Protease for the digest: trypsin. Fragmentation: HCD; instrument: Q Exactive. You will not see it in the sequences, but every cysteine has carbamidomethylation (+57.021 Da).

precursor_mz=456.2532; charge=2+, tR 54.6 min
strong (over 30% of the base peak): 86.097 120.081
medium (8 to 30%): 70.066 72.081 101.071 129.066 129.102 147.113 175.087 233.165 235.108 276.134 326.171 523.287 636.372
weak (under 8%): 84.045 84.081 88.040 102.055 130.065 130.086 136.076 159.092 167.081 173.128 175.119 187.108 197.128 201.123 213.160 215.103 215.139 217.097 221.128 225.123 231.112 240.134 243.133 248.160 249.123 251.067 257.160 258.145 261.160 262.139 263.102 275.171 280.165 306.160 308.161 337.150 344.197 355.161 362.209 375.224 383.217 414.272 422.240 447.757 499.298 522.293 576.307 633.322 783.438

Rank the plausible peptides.
GAFLTFQK
Confidence in the match: 99%

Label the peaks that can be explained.
120.081	immonium F
86.097	immonium L/I
101.071	a2+
523.287	y4+
147.113	y1+
233.165	internal FL-CO
129.102	y1-H2O+
276.134	b3+
129.066	b2+
636.372	y5+
84.081	immonium K-NH3
197.128	internal LT-H2O
130.086	y1-NH3+
258.145	y2-NH3+
275.171	y2+
231.112	internal TF-H2O
422.240	y3+
261.160	internal FL
84.045	immonium Q-NH3
383.217	y6-H2O++
215.139	internal LT
783.438	y6+
257.160	y2-H2O+
221.128	internal TF-CO
362.209	internal FLT
249.123	internal TF
344.197	internal FLT-H2O

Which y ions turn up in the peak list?
y1, y2, y3, y4, y5 and y6.

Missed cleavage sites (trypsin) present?
None were missed.